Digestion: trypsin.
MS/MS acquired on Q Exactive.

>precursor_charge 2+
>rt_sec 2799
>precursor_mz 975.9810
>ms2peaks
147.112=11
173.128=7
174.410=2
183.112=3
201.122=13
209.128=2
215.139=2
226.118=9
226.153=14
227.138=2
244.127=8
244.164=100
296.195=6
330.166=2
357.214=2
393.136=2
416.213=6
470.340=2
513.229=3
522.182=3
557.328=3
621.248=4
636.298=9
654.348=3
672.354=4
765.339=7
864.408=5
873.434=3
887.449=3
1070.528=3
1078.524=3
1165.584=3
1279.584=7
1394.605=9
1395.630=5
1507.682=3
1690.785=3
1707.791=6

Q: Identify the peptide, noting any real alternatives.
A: VTIDKDNSTIVEGYGDPK
Conf.: secure, 99%

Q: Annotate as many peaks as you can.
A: 244.16 [y2]; 226.15 [y2-H2O]; 201.12 [b2]; 147.11 [y1]; 636.30 [y6]; 244.13 [internal DK]; 173.13 [a2]; 765.34 [y7]; 1707.79 [b16]; 296.20 [b3-H2O]; 416.21 [y4]; 864.41 [y8]; 672.35 [b6]; 183.11 [b2-H2O]; 1070.53 [b10-NH3]; 1690.79 [b16-NH3]; 654.35 [b6-H2O]; 557.33 [b5]; 873.43 [b8]; 227.14 [y2-NH3]; 357.21 [internal IDK]; 330.17 [internal TID]; 215.14 [internal TI]; 393.14 [internal GYGD]

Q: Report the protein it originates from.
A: Chaperonin GroEL (groEL, A0A0K2G9S5), residues 322 to 339.

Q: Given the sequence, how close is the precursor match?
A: m/z (calc) = 975.9864; error = -5.5 ppm.

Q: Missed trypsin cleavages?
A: The count is 1, after K5.

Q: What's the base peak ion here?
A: At m/z 244.164 the ion is y2, which denotes the last 2 residues (PK), charge 1+.